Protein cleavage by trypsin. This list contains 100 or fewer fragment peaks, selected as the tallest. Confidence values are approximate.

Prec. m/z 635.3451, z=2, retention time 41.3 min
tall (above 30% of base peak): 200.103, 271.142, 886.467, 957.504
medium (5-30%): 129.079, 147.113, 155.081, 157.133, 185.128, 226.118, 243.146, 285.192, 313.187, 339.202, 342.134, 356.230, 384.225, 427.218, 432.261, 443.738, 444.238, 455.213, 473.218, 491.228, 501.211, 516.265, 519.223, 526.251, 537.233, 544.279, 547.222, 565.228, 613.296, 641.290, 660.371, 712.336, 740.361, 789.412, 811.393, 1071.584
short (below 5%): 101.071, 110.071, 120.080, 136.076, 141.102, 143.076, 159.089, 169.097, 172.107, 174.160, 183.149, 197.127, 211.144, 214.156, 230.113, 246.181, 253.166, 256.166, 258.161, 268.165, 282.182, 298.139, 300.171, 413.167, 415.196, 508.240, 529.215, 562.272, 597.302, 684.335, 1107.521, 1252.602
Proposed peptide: AGAIAPEDIWVK (prob. 99%)
Chemical formula: C59H92N14O17 | Monoisotopic mass: 1268.6765 Da | Backbone bonds with an ion: 8 of 11 | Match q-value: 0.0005 | Measured neutral mass: 1268.676 Da
Annotation: y1 at 147.11, y2 at 246.18, y3 at 432.26, y5 at 660.37, y6 at 789.41, y7 at 886.47, y7 2+ at 443.74, y8 at 957.50, b3 at 200.10, b4 at 313.19, b5 at 384.23, a2 at 101.07, a3 at 172.11, a4 at 285.19, a5 at 356.23, int(AIA) at 256.17, int(IAP) at 282.18, int(APE) at 298.14, int(APED) at 413.17, int(DIW) at 415.20, int(PEDI) at 455.21, int(PEDIW) at 641.29, int(PEDIWV) at 740.36